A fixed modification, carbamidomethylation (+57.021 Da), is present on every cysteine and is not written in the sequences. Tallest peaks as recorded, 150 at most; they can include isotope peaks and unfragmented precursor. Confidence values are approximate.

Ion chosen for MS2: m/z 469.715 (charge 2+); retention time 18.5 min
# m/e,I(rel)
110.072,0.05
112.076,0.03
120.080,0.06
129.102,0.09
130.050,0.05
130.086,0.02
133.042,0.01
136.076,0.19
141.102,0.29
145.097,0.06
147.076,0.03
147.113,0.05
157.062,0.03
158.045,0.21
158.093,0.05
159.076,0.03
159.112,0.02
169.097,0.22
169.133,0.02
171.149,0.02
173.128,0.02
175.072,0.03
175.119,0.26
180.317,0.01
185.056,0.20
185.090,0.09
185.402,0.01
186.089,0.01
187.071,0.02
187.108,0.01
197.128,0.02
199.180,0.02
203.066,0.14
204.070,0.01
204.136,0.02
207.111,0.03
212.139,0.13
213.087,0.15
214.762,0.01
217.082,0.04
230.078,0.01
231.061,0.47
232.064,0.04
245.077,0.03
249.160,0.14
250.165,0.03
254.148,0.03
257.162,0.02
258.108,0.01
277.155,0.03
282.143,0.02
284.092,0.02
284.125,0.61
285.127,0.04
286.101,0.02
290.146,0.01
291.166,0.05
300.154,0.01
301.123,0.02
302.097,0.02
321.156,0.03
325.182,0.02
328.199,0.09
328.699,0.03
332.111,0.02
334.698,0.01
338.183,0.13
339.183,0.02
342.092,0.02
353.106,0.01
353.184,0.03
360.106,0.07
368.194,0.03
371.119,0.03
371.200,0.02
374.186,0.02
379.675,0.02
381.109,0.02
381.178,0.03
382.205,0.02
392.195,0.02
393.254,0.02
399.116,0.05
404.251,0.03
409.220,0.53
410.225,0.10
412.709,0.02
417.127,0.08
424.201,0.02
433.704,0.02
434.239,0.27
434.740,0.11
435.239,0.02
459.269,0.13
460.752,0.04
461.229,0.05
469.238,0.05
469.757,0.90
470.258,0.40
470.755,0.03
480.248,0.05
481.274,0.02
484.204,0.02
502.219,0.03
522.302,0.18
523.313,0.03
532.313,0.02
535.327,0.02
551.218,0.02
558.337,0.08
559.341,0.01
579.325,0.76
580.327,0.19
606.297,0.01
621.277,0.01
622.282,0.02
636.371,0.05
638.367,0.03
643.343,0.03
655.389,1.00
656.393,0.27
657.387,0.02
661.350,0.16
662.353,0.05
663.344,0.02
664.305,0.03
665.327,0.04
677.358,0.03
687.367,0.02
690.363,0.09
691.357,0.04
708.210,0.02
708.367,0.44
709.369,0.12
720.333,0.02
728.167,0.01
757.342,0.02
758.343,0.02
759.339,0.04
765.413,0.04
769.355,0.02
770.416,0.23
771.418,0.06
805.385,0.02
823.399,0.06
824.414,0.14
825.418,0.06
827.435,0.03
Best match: N[Deamidated]DEGIAYR [near certain]
Monoisotopic mass: 937.4141 Da
Intensity explained: 33%
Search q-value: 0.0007
Source protein: Peroxiredoxin-2 (Prdx2, Q61171)
Protein positions: 120-127
Species: Mus musculus
Assigned peaks: y1 (175.119), y2 (338.183), y3 (409.220), y4 (522.302), y5 (579.325), y6 (708.367), y7 (823.399), b2 (231.061), b3 (360.106), b4 (417.127), y1-NH3 (158.093), y2-NH3 (321.156), y3-NH3 (392.195), y6-H2O (690.363), y7-H2O (805.385), b3-H2O (342.092), b4-H2O (399.116), a2 (203.066), a3 (332.111), internal-EGI-H2O (282.143), internal-EGI (300.154), internal-DEG (302.097), imm(Y) (136.076), a2 isotope (204.070), b2 isotope (232.064), y2 isotope (339.183), y3 isotope (410.225), y5 isotope (580.327), y6 isotope (709.369)

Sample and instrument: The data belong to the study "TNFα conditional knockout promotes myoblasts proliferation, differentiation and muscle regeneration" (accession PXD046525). The biological source of the sample is Mus musculus. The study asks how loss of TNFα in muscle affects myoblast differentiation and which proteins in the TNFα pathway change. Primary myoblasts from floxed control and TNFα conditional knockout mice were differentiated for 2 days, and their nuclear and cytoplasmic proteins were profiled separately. Recorded for this sample: material: primary myoblasts; genotype: floxed control (Tnf flox); time: 2 days differentiation; extract: cytoplasmic protein fraction. Protease used: trypsin. Peptides were fragmented with HCD and the spectra were recorded on Orbitrap Exploris 480.